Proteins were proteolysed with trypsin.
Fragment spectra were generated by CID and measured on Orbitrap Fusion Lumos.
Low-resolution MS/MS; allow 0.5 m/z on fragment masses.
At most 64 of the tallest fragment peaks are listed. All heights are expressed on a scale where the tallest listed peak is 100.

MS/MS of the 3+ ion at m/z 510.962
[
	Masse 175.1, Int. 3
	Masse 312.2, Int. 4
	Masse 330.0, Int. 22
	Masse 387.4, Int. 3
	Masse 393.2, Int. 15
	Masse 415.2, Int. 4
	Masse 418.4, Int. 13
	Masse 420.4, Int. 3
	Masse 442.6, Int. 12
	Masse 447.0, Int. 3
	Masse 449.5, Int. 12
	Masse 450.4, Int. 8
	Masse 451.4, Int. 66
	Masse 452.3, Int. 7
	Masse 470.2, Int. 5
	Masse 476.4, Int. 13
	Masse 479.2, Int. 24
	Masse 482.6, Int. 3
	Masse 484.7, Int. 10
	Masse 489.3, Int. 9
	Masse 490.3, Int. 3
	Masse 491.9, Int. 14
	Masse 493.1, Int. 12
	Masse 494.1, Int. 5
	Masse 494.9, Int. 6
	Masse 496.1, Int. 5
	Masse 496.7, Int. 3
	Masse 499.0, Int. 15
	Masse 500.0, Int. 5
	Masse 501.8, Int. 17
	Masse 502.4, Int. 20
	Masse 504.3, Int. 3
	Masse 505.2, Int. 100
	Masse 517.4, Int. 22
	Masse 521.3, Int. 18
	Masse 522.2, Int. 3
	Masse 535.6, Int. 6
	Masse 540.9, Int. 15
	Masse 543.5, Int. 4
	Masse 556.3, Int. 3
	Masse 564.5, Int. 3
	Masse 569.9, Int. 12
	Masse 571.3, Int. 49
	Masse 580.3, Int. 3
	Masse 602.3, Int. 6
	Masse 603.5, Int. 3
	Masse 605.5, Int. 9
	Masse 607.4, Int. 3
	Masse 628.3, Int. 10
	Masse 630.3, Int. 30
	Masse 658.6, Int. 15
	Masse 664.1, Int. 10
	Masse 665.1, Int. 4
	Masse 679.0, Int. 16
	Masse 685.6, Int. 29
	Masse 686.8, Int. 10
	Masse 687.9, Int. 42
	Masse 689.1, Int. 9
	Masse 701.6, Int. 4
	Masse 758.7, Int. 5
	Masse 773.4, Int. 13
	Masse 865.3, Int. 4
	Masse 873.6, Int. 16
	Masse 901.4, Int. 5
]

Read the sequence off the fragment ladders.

The precursor has m/z 510.962 and charge 3+, which gives a neutral mass of 1529.864 Da.

Here is the y series, read from the C-terminus and starting from water plus a proton (19.018):
y1 175.1: +156.1 = R
y3 393.2: +218.1 = a mass that would fit A + F, or A + M(+15.99), or M + S
y4 521.3: +128.1 = Q
y6 773.4: +252.1 = a mass that would fit D + H
y7 901.4: +128.0 = Q
Whole peptide (MH+) minus the last y ion: 629.5 = a gap that this step does not resolve

Reading from the N-terminal end, the b series starts at a proton (1.007):
b1 418.4: +417.4 = L/I with the terminal +304.21
b2 517.4: +99.0 = V
b4 758.7: +241.3 = a mass that would fit L/I + Q
b5 873.6: +114.9 = D

b 517.4 plus y 901.4 differs from the neutral mass plus two protons by 113.1 = L/I
b 873.6 plus y 521.3 differs from the neutral mass plus two protons by 137.0 = H

From these steps alone: (tmtpro)-LVLQDHQ<gap 218.1>R. L is written for L/I.

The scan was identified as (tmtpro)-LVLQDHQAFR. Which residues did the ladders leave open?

218.1: AF, 218.106 by calculation
The peptide's calculated mass is 1529.864 Da.

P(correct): 99%
Assigned peaks: prec-H2O^3 (505.2); y7^2 (451.4); y5^2 (330.0); b2 (517.4); y4 (521.3); b9^2 (679.0); b5 (873.6); y3 (393.2); y6 (773.4); b1 (418.4); b7^2 (569.9); b8^2 (605.5); b4 (758.7); y7 (901.4); y4+i (522.2); y1 (175.1); y4-NH3 (504.3); y6^2 (387.4)